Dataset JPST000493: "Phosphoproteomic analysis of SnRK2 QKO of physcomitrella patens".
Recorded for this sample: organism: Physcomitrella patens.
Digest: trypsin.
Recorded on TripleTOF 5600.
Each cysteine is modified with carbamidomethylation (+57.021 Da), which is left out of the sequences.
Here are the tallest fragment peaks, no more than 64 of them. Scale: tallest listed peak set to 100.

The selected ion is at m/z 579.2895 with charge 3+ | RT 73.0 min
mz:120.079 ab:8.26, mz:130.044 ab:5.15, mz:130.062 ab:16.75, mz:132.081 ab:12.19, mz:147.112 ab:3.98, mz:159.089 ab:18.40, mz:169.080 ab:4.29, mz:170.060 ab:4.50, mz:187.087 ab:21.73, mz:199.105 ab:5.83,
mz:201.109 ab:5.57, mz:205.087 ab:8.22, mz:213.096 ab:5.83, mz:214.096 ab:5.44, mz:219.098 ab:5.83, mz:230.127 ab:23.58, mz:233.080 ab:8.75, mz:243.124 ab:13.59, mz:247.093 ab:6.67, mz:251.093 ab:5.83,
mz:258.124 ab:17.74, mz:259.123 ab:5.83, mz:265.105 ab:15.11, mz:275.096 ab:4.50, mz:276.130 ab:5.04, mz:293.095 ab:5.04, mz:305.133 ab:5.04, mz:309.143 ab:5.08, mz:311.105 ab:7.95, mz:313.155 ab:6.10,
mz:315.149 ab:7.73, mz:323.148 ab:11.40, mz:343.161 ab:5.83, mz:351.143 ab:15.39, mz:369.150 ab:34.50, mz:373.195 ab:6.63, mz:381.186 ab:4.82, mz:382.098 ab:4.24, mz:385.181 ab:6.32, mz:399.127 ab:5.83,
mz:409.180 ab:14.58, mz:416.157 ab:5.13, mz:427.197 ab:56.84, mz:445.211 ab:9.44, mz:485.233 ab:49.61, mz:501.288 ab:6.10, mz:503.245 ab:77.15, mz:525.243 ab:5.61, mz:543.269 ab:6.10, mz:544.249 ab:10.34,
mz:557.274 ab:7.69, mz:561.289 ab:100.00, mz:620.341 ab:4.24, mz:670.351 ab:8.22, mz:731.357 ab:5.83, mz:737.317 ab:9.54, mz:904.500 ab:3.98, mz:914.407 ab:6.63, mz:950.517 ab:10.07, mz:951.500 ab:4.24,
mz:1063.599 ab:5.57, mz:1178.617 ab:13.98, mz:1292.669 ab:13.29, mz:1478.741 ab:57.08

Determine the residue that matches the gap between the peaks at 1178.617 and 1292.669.
Subtraction gives 114.052, which matches the residue mass of asparagine (N) (114.043).

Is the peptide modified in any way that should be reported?
Nope.

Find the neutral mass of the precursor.
1734.847 Da, i.e. (m/z − 1.00728) × 3.

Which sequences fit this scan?
  AWWNDISSRPTFQK | very high, 98%

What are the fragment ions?
1478.741 (y_12), 230.127 (a_2), 159.089 (imm W), 258.124 (b_2), 1178.617 (y_10), 1292.669 (y_11), 950.517 (y_8), 120.079 (imm F), 343.161 (internal NDI), 731.357 (b_12^2), 1063.599 (y_9), 416.157 (internal WND), 620.341 (y_5), 147.112 (y_1)